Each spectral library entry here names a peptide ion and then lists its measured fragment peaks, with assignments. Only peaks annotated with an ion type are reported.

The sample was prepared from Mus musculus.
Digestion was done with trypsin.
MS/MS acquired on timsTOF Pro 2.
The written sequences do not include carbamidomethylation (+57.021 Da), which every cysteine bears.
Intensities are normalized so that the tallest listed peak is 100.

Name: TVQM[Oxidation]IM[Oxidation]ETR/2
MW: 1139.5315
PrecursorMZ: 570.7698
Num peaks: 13
259.137 14 y2-NH3
387.196 31 y3-H2O
470.716 15 y7++
535.225 17 y4-NH3
538.774 14 precursor-CH4SO++
552.248 33 y4
601.331 62 y5-CH4SO
665.326 65 y5
748.366 43 y6-CH4SO
812.367 66 y6
876.423 100 y7-CH4SO
923.402 20 y7-NH3
940.428 44 y7
Confidence in the match: 0.99